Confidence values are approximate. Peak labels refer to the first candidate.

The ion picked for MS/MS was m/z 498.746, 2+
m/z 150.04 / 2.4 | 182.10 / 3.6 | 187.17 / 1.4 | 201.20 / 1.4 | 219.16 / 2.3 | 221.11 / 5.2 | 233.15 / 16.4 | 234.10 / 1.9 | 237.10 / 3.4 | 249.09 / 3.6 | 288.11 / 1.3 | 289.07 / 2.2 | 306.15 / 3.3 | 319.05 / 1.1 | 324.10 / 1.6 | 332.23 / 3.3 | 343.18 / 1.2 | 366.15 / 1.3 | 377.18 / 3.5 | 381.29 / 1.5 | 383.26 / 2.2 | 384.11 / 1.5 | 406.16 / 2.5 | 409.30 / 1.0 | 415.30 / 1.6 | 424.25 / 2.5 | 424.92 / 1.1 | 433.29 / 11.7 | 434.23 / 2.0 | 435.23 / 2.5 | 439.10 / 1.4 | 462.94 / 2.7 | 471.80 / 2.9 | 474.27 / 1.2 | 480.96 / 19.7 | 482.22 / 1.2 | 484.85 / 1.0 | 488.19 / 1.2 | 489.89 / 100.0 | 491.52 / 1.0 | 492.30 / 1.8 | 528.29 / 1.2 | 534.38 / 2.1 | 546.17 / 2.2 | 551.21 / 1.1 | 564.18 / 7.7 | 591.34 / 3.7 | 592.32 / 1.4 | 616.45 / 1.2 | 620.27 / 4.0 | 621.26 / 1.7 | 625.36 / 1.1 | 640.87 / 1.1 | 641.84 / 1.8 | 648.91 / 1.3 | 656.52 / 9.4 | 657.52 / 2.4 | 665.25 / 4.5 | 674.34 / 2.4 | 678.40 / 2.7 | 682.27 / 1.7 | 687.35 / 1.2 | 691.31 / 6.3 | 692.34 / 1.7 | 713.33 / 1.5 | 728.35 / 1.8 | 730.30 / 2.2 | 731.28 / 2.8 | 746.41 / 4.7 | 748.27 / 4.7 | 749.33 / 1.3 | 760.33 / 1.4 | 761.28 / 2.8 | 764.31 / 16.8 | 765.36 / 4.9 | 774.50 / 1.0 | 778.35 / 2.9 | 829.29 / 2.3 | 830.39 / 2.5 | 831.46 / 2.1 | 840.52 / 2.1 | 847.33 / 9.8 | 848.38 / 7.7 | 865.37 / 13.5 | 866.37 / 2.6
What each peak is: 233.15 = y2 +TL, 332.23 = y3 +V, 433.29 = y4 +T, 534.38 = y5 +T, 591.34 = y6 +G, 678.40 = y7 +S, 406.16 = b5, 564.18 = b7 +GT, 665.25 = b8 +T, 764.31 = b9 +V, 865.37 = b10 +T, 546.17 = b7-H2O, 746.41 = b9-H2O, 847.33 = b10-H2O, 489.89 = prec-H2O++, 434.23 = y4 13C, 592.32 = y6 13C, 866.37 = b10 13C
First choice: SGSSSGTTVTL [99%]
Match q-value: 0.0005
Residues whose order the peaks leave open: S1-S4

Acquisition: The analysed material came from Homo sapiens. Conditions of this sample: method: Orbitrap Fusion Lumos, chymotrypsin digest, CID. Digestion enzyme: chymotrypsin. Frag. method: CID. Fragment m/z values are accurate only to about 0.5.